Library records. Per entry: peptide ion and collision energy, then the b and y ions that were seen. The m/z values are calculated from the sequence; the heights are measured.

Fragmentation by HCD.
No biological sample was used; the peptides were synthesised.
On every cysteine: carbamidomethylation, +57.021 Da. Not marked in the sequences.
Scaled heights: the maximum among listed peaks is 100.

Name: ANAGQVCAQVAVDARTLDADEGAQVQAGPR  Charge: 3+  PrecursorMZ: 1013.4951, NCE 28
175.119;12 y1
186.087;25 b2
257.124;19 b3
314.146;6 b4
442.204;8 b5
541.273;11 b6
842.424;8 y16^2+
877.943;58 y17^2+
883.474;12 y9
935.456;26 y18^2+
984.990;7 y19^2+
999.468;5 b10
1012.517;26 y10
1013.984;100 b20^2+
1020.509;40 y20^2+
1070.043;37 y21^2+
1127.544;8 y11
1134.072;25 y22^2+
1169.591;54 y23^2+
1198.581;23 y12
1249.606;94 y24^2+
1284.600;9 b13
1299.141;30 y25^2+
1313.608;8 y13
1391.680;11 y27^2+
1426.692;6 y14
1427.199;6 y28^2+

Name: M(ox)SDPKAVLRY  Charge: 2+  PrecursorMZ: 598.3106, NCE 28
182.081;9 y1
235.075;31 b2
338.182;4 y2
350.102;51 b3
375.237;3 y6^2+
423.763;100 y7^2+
447.154;1 b4
451.266;8 y3
481.277;6 y8^2+
507.774;12 b9^2+
524.793;4 y9^2+
550.335;10 y4
621.372;26 y5
646.286;3 b6
745.355;3 b7
749.467;4 y6
846.520;84 y7
858.439;2 b8
961.547;6 y8
1048.579;3 y9

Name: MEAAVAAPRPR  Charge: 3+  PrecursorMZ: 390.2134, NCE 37
175.119;55 y1
261.090;35 b2
263.166;35 y4^2+
272.172;58 y2
298.685;35 y5^2+
334.204;44 y6^2+
383.738;73 y7^2+
419.256;51 y8^2+
454.775;74 y9^2+
519.296;28 y10^2+
525.326;59 y4
596.363;34 y5
667.400;100 y6
766.468;24 y7
837.505;19 y8

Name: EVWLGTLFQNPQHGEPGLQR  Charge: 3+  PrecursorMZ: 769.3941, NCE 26
175.119;8 y1
229.118;12 b2
303.178;2 y2
415.198;25 b3
528.282;8 b4
559.789;7 y10^2+
570.336;13 y5
585.303;3 b5
616.810;10 y11^2+
680.839;7 y12^2+
686.351;2 b6
699.378;4 y6
754.374;35 y13^2+
756.400;10 y7
810.916;20 y14^2+
861.440;20 y15^2+
889.950;100 y16^2+
893.459;6 y8
917.450;3 b16^2+
946.492;32 y17^2+
946.503;32 b8
1039.532;15 y18^2+
1118.570;7 y10

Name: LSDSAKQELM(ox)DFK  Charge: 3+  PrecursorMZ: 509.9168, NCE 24
147.113;2 y1
201.123;18 b2
294.181;16 y2
316.150;1 b3
335.167;1 y5^2+
403.182;1 b4
409.208;2 y3
430.211;1 b8^2+
463.718;1 y7^2+
474.219;1 b5
486.753;1 b9^2+
527.766;3 y8^2+
556.244;3 y4
560.271;1 b10^2+
563.284;3 y9^2+
602.314;1 b6
606.800;14 y10^2+
617.785;2 b11^2+
664.314;65 y11^2+
669.328;4 y5
707.830;100 y12^2+
730.373;1 b7
798.370;3 y6
859.416;2 b8
926.429;3 y7
972.500;1 b9
1054.524;1 y8

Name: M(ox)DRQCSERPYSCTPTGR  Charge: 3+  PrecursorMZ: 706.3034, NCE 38
175.119;56 y1
430.241;28 y4
531.289;22 y5
691.319;34 y6
705.825;100 y12^2+
778.351;49 y7
785.840;25 y13^2+
849.870;32 y14^2+
941.415;30 y8
1038.467;66 y9

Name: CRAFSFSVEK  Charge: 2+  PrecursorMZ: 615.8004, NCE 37
147.113;76 y1
276.155;38 y2
311.642;2 b5^2+
317.139;9 b2
375.224;11 y3
385.176;3 b6^2+
388.176;5 b3
428.692;9 b7^2+
462.256;10 y4
535.245;13 b4
609.324;3 y5
622.277;31 b5
696.356;5 y6
769.345;41 b6
843.425;3 y7
856.377;100 b7
914.462;5 y8
955.445;32 b8
1084.488;28 b9

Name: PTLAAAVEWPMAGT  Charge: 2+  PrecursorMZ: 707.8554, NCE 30
120.066;28 y1
177.087;16 y2
199.108;18 b2
248.124;5 y3
312.192;20 b3
383.229;28 b4
454.266;31 b5
476.217;100 y5
525.303;57 b6
624.372;24 b7
662.297;28 y6
753.414;72 b8
939.493;62 b9
1036.546;5 b10

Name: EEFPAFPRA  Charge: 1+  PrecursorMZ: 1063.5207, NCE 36
246.156;2 y2
259.092;100 b2
343.209;58 y3
406.161;47 b3
490.277;21 y4
503.214;16 b4
561.314;3 y5
574.251;33 b5
658.367;32 y6
721.319;13 b6
805.436;97 y7
934.478;26 y8
974.473;20 b8